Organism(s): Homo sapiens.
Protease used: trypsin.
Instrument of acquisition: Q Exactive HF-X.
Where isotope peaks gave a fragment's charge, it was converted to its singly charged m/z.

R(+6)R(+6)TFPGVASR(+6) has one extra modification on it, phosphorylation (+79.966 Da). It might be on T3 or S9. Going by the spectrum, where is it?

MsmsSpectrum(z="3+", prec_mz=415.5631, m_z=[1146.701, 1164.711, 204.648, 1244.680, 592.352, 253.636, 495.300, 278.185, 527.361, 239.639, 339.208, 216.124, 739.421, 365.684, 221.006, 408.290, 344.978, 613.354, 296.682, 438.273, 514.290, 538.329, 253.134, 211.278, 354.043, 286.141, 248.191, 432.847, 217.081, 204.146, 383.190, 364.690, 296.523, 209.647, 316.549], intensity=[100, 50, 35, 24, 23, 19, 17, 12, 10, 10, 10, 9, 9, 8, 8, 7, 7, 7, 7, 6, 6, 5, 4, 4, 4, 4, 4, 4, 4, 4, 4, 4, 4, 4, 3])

Ion(s) b3 2+ at 253.636, y5 at 495.300 and y6 at 592.352: match for T3, no match for S9. The site is T3, that is, R(+6)R(+6)T(ph)FPGVASR(+6).

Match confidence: high
Fragment ions: 204.648 b3-H3PO4 2+, 1244.680 precursor, 592.352 y6, 253.636 b3 2+, 495.300 y5, 278.185 b4-H3PO4 2+, 239.639 y5-NH3 2+, 339.208 y3, 739.421 y7, 408.290 b3-H3PO4, 296.682 y6 2+, 438.273 y4